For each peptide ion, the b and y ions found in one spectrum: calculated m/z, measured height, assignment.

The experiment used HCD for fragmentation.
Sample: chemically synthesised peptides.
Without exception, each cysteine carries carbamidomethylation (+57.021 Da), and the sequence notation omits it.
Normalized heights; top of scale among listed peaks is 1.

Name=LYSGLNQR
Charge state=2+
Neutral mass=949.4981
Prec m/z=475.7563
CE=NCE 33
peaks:
  175.119[0.21] "y1"
  277.155[0.08] "b2"
  303.178[0.03] "y2"
  417.220[0.07] "y3"
  419.214[0.02] "y7²⁺"
  530.305[0.04] "y4"
  587.326[0.16] "y5"
  674.358[1.00] "y6"
  837.421[0.26] "y7"
$$$$

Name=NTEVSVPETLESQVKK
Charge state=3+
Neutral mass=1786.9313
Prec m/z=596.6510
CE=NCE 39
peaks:
  147.113[0.36] "y1"
  216.098[1.00] "b2"
  275.208[0.43] "y2"
  345.140[0.35] "b3"
  374.276[0.18] "y3"
  444.209[0.13] "b4"
  466.774[0.06] "y8²⁺"
  502.335[0.09] "y4"
  579.822[0.85] "y10²⁺"
  589.367[0.56] "y5"
  629.356[0.04] "y11²⁺"
  718.409[0.51] "y6"
  831.493[0.29] "y7"
  932.541[0.59] "y8"
  1061.584[0.26] "y9"
  1158.636[0.86] "y10"
  1257.705[0.03] "y11"
  1344.737[0.05] "y12"
$$$$

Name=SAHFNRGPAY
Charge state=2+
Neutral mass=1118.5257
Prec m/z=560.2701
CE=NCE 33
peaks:
  159.076[0.03] "b2"
  182.081[0.07] "y1"
  253.118[0.01] "y2"
  279.127[0.01] "b5²⁺"
  296.135[0.34] "b3"
  350.171[0.04] "y3"
  385.688[0.07] "b7²⁺"
  407.193[0.03] "y4"
  434.215[0.07] "b8²⁺"
  443.204[0.06] "b4"
  469.733[0.13] "b9²⁺"
  481.236[1.00] "y8²⁺"
  516.754[0.07] "y9²⁺"
  557.247[0.03] "b5"
  563.294[0.05] "y5"
  677.337[0.36] "y6"
  713.348[0.03] "b6"
  770.369[0.05] "b7"
  824.405[0.91] "y7"
  938.459[0.02] "b9"
  961.464[0.10] "y8"
$$$$

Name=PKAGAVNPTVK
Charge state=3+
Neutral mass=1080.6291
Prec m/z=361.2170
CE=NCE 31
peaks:
  147.113[0.31] "y1"
  213.129[0.03] "b5²⁺"
  222.644[0.42] "y4²⁺"
  226.155[0.76] "b2"
  246.181[0.36] "y2"
  279.666[0.02] "y5²⁺"
  297.192[0.05] "b3"
  319.685[0.06] "b7²⁺"
  347.229[0.29] "y3"
  354.214[0.04] "b4"
  368.211[0.01] "b8²⁺"
  425.251[0.41] "b5"
  444.282[1.00] "y4"
  524.319[0.24] "b6"
  558.325[0.25] "y5"
  638.362[0.08] "b7"
  657.393[0.02] "y6"
$$$$

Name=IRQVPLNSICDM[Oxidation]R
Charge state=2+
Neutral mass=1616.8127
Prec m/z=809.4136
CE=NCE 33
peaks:
  175.119[0.20] "y1"
  270.192[0.13] "b2"
  322.154[0.61] "y2"
  398.251[0.05] "b3"
  454.769[0.02] "b8²⁺"
  497.319[0.22] "b4"
  597.212[0.01] "y4"
  707.456[0.04] "b6"
  797.328[0.02] "y6"
  821.499[0.06] "b7"
  908.531[0.04] "b8"
  911.371[0.02] "y7"
  1021.615[0.07] "b9"
  1121.508[0.11] "y9"
  1220.576[0.02] "y10"
  1296.673[1.00] "b11"
  1348.635[0.02] "y11"
  1443.708[0.02] "b12"
$$$$

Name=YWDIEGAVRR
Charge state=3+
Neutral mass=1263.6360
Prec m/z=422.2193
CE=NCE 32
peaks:
  175.119[0.22] "y1"
  279.677[0.23] "y5²⁺"
  344.198[0.11] "y6²⁺"
  350.150[0.05] "b2"
  400.741[0.61] "y7²⁺"
  458.254[1.00] "y8²⁺"
  551.294[0.56] "y9²⁺"
  558.347[0.10] "y5"
  687.390[0.11] "y6"
  800.474[0.02] "y7"
  915.501[0.02] "y8"
$$$$

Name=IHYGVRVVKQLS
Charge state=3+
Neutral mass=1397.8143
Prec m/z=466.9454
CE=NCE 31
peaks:
  106.050[0.21] "y1"
  110.071[0.44] "imm. H"
  219.134[0.23] "y2"
  251.150[0.98] "b2"
  347.193[0.03] "y3"
  363.706[0.03] "b6²⁺"
  413.240[0.05] "b7²⁺"
  414.214[0.11] "b3"
  462.774[0.15] "b8²⁺"
  475.287[0.07] "y4"
  493.311[0.18] "y9²⁺"
  526.822[0.15] "b9²⁺"
  574.843[1.00] "y10²⁺"
  590.851[0.46] "b10²⁺"
  643.372[0.48] "y11²⁺"
  647.393[0.03] "b11²⁺"
  673.424[0.02] "y6"
  924.541[0.03] "b8"
  985.615[0.05] "y9"
  1052.636[0.03] "b9"
$$$$

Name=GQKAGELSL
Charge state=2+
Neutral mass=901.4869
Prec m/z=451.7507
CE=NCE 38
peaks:
  132.102[1.00] "y1"
  186.087[0.22] "b2"
  219.134[0.92] "y2"
  314.182[0.04] "b3"
  385.219[0.16] "b4"
  386.203[0.20] "b8²⁺"
  442.241[0.05] "b5"
  571.283[0.26] "b6"
  684.367[0.12] "b7"
  717.414[0.12] "y7"
  771.400[0.03] "b8"
$$$$

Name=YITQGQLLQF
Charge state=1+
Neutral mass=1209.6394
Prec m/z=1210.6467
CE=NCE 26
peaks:
  277.155[0.07] "b2"
  294.145[0.09] "y2"
  378.202[0.03] "b3"
  407.229[0.05] "y3"
  506.261[0.13] "b4"
  520.313[0.04] "y4"
  563.282[0.10] "b5"
  648.372[0.09] "y5"
  691.341[0.51] "b6"
  705.393[0.14] "y6"
  804.425[1.00] "b7"
  833.452[0.13] "y7"
  917.509[0.77] "b8"
  934.499[0.35] "y8"
  1045.568[0.48] "b9"
$$$$